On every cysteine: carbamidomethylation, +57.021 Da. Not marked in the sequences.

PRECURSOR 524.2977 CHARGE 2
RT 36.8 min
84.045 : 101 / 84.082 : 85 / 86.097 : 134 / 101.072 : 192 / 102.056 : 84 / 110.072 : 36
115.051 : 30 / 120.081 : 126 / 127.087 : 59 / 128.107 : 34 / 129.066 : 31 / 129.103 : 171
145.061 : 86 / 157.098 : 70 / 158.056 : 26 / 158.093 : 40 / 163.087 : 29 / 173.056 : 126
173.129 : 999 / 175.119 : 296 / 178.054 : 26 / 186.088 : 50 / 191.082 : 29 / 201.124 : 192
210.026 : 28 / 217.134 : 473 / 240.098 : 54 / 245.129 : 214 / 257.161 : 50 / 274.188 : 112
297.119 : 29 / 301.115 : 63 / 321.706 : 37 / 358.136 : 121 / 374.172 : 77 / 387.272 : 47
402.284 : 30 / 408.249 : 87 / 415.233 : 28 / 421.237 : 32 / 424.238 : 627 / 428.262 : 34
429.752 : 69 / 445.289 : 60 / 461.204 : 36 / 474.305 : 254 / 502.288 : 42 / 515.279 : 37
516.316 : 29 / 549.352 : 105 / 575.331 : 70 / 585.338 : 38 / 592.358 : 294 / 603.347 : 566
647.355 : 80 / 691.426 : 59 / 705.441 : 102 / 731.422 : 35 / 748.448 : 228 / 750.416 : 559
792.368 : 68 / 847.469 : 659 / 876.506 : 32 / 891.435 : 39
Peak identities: 84.05: imm E-H2O, 86.10: imm L/I, 102.06: imm E, 120.08: imm F, 158.09: y1-NH3+, 173.13: a2+, 175.12: y1+, 201.12: b2+, 217.13: PF-CO internal, 245.13: PF internal, 257.16: y2-NH3+, 274.19: y2+, 374.17: PFE internal, 387.27: y3+, 415.23: y7-H2O++, 424.24: y7++, 461.20: PFES internal, 474.31: y4+, 585.34: y5-H2O+, 603.35: y5+, 750.42: y6+, 847.47: y7+
Potential peptides: {"TVPFESIVR": "confident"}
Modified residues: none
Formula: C48H78N12O14
Theoretical neutral mass: 1046.5760 Da
Explained intensity: 66%
Cleavages seen: 7 of 8
Source protein: Depupylase (dop, A0A0S4L0N7)
Location: 165-173
Protein's organism: Candidatus Nitrospira
Measured neutral mass: 1046.581 Da
Stretches of unproven order: T1-V2

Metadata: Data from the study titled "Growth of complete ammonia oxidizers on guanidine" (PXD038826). The sample material stems from Candidatus Nitrospira inopinata. The enzyme used for digestion was trypsin. The peptide ions were fragmented by HCD; the mass spectrometer was Q Exactive HF.